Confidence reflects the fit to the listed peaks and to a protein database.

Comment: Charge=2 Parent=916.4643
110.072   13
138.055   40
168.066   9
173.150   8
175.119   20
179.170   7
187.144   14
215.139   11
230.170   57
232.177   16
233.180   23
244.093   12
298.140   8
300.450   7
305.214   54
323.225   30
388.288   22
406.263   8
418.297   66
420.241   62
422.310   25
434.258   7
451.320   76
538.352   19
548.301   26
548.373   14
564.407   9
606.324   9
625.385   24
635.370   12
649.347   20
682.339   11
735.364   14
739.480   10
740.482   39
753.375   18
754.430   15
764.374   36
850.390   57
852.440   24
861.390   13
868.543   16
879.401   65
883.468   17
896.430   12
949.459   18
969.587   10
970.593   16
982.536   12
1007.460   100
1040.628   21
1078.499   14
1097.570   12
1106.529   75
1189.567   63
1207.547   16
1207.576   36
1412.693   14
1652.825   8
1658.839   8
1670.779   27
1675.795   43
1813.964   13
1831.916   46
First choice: [TMTpro]-DWEDVEESSK[TMTpro]
Probability correct: 99%
Mods: a TMTpro tag on the N-terminus and a TMTpro tag on K10
Chemical formula: C67[13C]14H124N14[15N]4O29
Precursor mass error: +0.4 ppm
Share of listed intensity explained: 29%
Backbone bonds with an ion: 9 of 9
Organism: Homo sapiens
Stretches of unproven order: none
Ions assigned:
110.072   13 ?
138.055   40 ?
168.066   9 ?
173.150   8 ?
175.119   20 ?
179.170   7 ?
187.144   14 ?
215.139   11 ?
230.170   57 ?
232.177   16 ?
233.180   23 ?
244.093   12 ?
298.140   8 ?
300.450   7 ?
305.214   54 whole tag
323.225   30 ?
388.288   22 ?
406.263   8 ?
418.297   66 ?
420.241   62 b1
422.310   25 ?
434.258   7 ?
451.320   76 y1
538.352   19 y2
548.301   26 ?
548.373   14 ?
564.407   9 ?
606.324   9 b2
625.385   24 y3
635.370   12 ?
649.347   20 ?
682.339   11 ?
735.364   14 b3
739.480   10 ?
740.482   39 ?
753.375   18 ?
754.430   15 y4
764.374   36 ?
850.390   57 b4
852.440   24 ?
861.390   13 ?
868.543   16 ?
879.401   65 ?
883.468   17 y5
896.430   12 ?
949.459   18 b5
969.587   10 ?
970.593   16 ?
982.536   12 y6
1007.460   100 ?
1040.628   21 ?
1078.499   14 b6
1097.570   12 y7
1106.529   75 ?
1189.567   63 ?
1207.547   16 b7
1207.576   36 ?
1412.693   14 y9
1652.825   8 ?
1658.839   8 ?
1670.779   27 ?
1675.795   43 ?
1813.964   13 ?
1831.916   46 parent

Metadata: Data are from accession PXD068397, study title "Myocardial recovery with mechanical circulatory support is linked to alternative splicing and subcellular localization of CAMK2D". The sample was sourced from Homo sapiens. Proteolysis was carried out with trypsin. The spectra were recorded on Q Exactive HF-X. The peak lists were processed by MaxQuant, which moves fragments of known charge to their 1+ m/z.